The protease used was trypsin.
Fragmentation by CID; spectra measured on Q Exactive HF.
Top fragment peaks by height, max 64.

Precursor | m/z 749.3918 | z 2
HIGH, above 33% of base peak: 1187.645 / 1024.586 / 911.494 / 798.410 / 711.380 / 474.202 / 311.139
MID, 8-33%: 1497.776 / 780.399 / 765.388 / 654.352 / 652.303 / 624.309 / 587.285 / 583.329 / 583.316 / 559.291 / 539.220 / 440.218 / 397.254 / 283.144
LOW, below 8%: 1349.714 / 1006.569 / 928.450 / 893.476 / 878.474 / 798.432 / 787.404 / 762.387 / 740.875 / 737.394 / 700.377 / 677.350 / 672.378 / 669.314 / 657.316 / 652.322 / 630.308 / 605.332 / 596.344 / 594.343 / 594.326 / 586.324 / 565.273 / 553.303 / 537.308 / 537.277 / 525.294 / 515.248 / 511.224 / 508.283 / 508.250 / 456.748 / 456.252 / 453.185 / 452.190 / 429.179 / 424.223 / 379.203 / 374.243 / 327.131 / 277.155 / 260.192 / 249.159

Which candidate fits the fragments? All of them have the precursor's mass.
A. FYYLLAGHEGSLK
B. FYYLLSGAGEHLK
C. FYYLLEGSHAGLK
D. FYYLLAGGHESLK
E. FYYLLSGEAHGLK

Which one? B, FYYLLSGAGEHLK.

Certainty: 99%
Peak labels: 249.159 [int(YL-CO)]; 260.192 [y2]; 277.155 [int(YL)]; 283.144 [a2]; 311.139 [b2]; 327.131 [int(YY)]; 397.254 [y3]; 440.218 [int(YYL)]; 456.252 [y9^2]; 474.202 [b3]; 508.283 [y4-H2O]; 553.303 [int(YYLL)]; 559.291 [a4]; 583.316 [y5]; 587.285 [b4]; 594.326 [y11^2]; 654.352 [y6]; 672.378 [a5]; 700.377 [b5]; 711.380 [y7]; 740.875 [precursor-NH3^2]; 780.399 [y8-H2O]; 787.404 [b6]; 798.410 [y8]; 893.476 [y9-H2O]; 911.494 [y9]; 1006.569 [y10-H2O]; 1024.586 [y10]; 1187.645 [y11]; 1497.776 [precursor]